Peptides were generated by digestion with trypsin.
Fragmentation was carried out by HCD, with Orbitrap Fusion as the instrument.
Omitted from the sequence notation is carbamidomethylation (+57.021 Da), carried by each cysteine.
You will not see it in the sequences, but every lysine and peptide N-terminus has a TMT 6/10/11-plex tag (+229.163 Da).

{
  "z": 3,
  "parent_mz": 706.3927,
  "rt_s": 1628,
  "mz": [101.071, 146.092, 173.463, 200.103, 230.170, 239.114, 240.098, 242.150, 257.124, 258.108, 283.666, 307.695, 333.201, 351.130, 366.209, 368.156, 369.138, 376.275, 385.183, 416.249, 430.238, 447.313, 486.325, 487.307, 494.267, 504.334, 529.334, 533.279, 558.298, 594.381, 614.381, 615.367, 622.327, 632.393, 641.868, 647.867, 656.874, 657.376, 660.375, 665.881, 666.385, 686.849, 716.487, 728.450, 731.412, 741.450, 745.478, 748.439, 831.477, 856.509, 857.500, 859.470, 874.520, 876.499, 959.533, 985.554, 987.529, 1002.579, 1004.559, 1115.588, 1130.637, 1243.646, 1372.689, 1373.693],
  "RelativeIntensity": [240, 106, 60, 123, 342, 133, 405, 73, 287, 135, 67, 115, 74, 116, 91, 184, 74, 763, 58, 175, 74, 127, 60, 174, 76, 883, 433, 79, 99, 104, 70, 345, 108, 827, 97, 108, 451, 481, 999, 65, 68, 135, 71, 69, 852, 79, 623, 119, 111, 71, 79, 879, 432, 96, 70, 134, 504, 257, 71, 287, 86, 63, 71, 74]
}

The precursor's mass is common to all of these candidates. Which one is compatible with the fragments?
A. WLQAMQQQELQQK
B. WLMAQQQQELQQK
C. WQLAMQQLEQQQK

B

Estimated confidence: almost certain, 99%
Labelled peaks: {"101.071": "imm Q", "200.103": "int. AQ", "230.170": "intact tag", "240.098": "int. QE-H2O", "242.150": "int. LQ", "257.124": "int. QQ", "258.108": "int. QE", "376.275": "y1", "385.183": "int. QQQ", "416.249": "b1", "486.325": "y2-H2O", "487.307": "y2-NH3", "504.334": "y2", "529.334": "b2", "614.381": "y3-H2O", "615.367": "y3-NH3", "632.393": "y3", "660.375": "b3", "728.450": "y4-NH3", "731.412": "b4", "745.478": "y4", "831.477": "a5", "856.509": "y5-H2O", "857.500": "y5-NH3", "859.470": "b5", "874.520": "y5", "959.533": "a6", "985.554": "y6-NH3", "987.529": "b6", "1002.579": "y6", "1115.588": "b7", "1130.637": "y7", "1243.646": "b8", "1372.689": "b9", "1373.693": "b9 isotope"}